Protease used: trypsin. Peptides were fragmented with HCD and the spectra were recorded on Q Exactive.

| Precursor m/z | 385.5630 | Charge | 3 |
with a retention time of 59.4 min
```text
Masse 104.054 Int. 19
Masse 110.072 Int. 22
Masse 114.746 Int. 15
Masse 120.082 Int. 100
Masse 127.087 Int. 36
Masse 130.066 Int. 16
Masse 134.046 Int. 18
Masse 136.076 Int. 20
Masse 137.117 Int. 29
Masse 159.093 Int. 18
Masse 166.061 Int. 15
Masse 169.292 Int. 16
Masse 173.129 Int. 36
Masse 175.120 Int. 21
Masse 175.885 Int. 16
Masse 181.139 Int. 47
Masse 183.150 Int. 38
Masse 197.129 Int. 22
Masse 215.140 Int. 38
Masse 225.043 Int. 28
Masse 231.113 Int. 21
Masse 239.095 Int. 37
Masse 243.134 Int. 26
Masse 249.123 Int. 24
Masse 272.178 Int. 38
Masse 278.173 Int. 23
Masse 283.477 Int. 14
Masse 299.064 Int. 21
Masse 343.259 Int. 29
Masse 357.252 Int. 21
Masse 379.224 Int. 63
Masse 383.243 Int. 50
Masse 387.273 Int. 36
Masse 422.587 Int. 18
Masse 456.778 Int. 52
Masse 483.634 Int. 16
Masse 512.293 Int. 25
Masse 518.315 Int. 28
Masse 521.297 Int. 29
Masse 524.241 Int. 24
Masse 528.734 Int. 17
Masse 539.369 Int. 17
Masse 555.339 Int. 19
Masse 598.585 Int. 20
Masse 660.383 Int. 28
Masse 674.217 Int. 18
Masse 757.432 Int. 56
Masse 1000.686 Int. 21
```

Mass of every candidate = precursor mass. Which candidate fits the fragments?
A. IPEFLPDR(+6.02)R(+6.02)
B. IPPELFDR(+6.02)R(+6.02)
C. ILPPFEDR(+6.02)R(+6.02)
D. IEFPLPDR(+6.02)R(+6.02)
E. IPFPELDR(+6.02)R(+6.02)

D, IEFPLPDR(+6.02)R(+6.02). Matched b and y ions per candidate: 5 for A, 3 for B, 3 for C, 8 for D and 3 for E.

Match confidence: very strong, 99%
Assignments: immonium F = 120.082, y1+ = 181.139, a2+ = 215.140, b2+ = 243.134, y4++ = 278.173, y2+ = 343.259, y6++ = 383.243, y7++ = 456.778, y8-H2O++ = 512.293, y8++ = 521.297, y4+ = 555.339